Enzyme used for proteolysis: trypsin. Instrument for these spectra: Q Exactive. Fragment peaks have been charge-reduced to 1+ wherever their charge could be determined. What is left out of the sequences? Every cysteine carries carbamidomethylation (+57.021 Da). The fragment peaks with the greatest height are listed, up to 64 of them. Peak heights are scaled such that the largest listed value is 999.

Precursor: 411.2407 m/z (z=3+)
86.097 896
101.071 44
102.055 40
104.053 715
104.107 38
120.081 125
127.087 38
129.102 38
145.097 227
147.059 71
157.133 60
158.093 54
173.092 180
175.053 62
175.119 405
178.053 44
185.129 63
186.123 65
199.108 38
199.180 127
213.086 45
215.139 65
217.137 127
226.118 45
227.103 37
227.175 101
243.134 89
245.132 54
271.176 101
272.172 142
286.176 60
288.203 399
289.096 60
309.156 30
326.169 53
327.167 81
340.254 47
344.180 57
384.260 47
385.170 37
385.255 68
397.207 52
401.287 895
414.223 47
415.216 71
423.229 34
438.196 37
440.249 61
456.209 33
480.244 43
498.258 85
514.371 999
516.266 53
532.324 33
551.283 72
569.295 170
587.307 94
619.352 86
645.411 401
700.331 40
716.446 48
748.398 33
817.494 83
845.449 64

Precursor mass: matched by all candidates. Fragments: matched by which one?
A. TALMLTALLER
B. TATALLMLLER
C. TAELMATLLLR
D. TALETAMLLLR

The peptide is TALETAMLLLR (D). Matched b and y ions by option: 3 for A, 2 for B, 7 for C and 12 for D.

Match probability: 99%
Annotation: 514.371 -> y4, 86.097 -> immonium L/I, 401.287 -> y3, 104.053 -> immonium M, 175.119 -> y1, 645.411 -> y5, 288.203 -> y2, 145.097 -> a2, 173.092 -> b2, 569.295 -> b6-H2O, 199.180 -> internal LL-CO, 217.137 -> internal ML-CO, 227.175 -> internal LL, 271.176 -> y2-NH3, 587.307 -> b6, 243.134 -> internal LE, 498.258 -> b5-H2O, 817.494 -> y7, 415.216 -> b4, 215.139 -> internal LE-CO, 185.129 -> internal AL, 286.176 -> b3, 157.133 -> internal AL-CO, 344.180 -> internal LET, 158.093 -> y1-NH3, 245.132 -> internal ML, 326.169 -> internal LET-H2O, 516.266 -> b5, 397.207 -> b4-H2O, 716.446 -> y6, 384.260 -> y3-NH3, 700.331 -> b7-H2O, 102.055 -> immonium E